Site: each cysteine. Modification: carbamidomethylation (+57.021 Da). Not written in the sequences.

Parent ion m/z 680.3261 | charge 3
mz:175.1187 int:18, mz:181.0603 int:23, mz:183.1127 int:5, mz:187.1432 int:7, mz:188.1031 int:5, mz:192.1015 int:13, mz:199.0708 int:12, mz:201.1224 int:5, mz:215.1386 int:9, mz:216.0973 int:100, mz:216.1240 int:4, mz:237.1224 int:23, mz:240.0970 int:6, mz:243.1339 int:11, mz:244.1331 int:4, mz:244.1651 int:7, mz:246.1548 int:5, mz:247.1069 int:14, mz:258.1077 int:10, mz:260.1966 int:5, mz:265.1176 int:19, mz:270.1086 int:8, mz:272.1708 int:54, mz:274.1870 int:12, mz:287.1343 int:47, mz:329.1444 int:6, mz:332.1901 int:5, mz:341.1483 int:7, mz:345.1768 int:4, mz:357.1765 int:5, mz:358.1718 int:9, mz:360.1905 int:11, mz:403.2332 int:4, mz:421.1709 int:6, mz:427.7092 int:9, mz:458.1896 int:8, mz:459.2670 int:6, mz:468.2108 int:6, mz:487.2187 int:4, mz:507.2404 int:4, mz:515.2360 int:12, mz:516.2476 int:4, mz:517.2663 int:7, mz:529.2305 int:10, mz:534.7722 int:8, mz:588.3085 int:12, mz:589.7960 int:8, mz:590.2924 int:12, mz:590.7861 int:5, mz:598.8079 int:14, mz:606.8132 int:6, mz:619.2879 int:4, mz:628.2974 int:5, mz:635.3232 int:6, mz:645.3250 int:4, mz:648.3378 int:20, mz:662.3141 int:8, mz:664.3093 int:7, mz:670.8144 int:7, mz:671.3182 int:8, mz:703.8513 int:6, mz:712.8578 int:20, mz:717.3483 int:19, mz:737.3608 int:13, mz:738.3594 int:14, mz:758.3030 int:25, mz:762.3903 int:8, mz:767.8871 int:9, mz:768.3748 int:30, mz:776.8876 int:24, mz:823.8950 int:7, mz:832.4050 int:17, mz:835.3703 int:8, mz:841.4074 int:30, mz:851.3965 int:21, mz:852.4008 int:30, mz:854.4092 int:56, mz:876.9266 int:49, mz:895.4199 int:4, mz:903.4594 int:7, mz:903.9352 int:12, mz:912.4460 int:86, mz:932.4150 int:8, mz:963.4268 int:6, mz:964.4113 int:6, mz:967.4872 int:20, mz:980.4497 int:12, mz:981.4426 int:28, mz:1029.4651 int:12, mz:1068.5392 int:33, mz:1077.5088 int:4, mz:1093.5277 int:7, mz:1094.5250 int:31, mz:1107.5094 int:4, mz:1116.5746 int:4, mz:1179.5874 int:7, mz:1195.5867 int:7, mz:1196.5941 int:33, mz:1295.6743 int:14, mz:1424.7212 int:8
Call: SQAAEQEVQTIHEENVAR, very strong, 99%
PTMs: none | Formula: C83H135N27O33 | Monoisotopic mass: 2037.9716 Da | Measured neutral mass: 2037.956 Da
Peak identities: 216.0973 (b2) | 912.4460 (y16++) | 854.4092 (y7) | 876.9266 (y15++) | 287.1343 (b3) | 1196.5941 (y10) | 1068.5392 (y9) | 768.3748 (y13-NH3++) | 841.4074 (y14++) | 776.8876 (y13++) | 712.8578 (y12++) | 648.3378 (y11++) | 967.4872 (y8) | 717.3483 (y6) | 175.1187 (y1) | 832.4050 (y14-H2O++) | 1295.6743 (y11) | 598.8079 (y10++) | 590.2924 (y10-NH3++) | 199.0708 (b2-NH3) | 588.3085 (y5) | 903.9352 (y16-NH3++) | 258.1077 (int EQ) | 215.1386 (int TI) | 358.1718 (b4) | 427.7092 (y7++) | 767.8871 (y13-H2O++) | 589.7960 (y10-H2O++) | 270.1086 (b3-NH3) | 1424.7212 (y12) | 458.1896 (int AEQE) | 534.7722 (y9++) | 187.1432 (int TI-CO) | 341.1483 (b4-NH3) | 703.8513 (y12-H2O++) | 240.0970 (int EQ-H2O) | 329.1444 (int AEQ) | 459.2670 (y4) | 188.1031 (a2) | 246.1548 (y2) | 357.1765 (int QEV) | 487.2187 (b5)

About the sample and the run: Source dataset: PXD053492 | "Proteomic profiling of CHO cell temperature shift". organism=Cricetulus griseus. Sample details: strain: CHO-K1 (monoclonal antibody producing); material: cells; medium: SFM-II; treatment: temperature shift to 31 °C. The protein sample was treated with trypsin for digestion. The spectra come from Orbitrap Eclipse, and fragmentation was by HCD.